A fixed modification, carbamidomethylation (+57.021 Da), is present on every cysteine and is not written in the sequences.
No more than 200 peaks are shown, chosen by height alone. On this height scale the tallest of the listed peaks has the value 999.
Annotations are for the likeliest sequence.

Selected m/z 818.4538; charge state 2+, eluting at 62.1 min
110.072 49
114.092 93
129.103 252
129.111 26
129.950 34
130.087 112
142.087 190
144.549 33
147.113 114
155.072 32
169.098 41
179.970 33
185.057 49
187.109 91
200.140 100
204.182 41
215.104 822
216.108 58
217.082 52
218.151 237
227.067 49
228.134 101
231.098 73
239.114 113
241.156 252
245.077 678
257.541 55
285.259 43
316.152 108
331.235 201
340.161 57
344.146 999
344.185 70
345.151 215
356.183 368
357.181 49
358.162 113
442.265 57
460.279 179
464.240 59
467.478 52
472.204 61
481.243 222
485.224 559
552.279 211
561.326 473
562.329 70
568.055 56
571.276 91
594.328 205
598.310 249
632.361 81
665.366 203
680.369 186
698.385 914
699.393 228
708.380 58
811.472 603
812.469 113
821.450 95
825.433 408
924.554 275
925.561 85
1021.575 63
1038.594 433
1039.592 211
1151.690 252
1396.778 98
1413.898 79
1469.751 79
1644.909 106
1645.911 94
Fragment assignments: 344.146 is internal VDE; 698.385 is y6; 215.104 is internal VD; 245.077 is internal DE; 811.472 is y7; 485.224 is b4; 561.326 is y5; 1038.594 is y9; 825.433 is b7; 356.183 is b3; 924.554 is y8; 129.103 is y1-18; 1151.690 is y10; 241.156 is b2; 598.310 is b5; 218.151 is y2; 699.393 is y6 M+1; 481.243 is internal LHTE; 345.151 is internal VDE M+1; 1039.592 is y9 M+1; 331.235 is y3; 142.087 is b1; 680.369 is y6-18; 460.279 is y4; 147.113 is y1; 812.469 is y7 M+1; 239.114 is internal HT; 358.162 is internal DEL; 130.087 is y1-17; 228.134 is internal LN; 200.140 is y2-18; 114.092 is a1; 187.109 is internal VD-28; 925.561 is y8 M+1; 231.098 is internal TE; 344.185 is internal TEL; 562.329 is y5 M+1; 1021.575 is y9-17; 472.204 is internal DELN; 216.108 is internal VD M+1; 442.265 is y4-18; 217.082 is internal DE-28; 110.072 is Imm-H; 227.067 is internal DE-18; 357.181 is internal ELN
Proposed peptide: [Acetyl]-VVDELNLLHTELAK
Conf.: almost certain
Monoisotopic mass: 1634.8879 Da | Intensity explained: 84% | Protein match: DCC-interacting protein 13-beta (APPL2, Q8NEU8) | Taxon: Homo sapiens

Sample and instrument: This sample is of Homo sapiens origin. Digested with trypsin. Note that fragmentation was by HCD.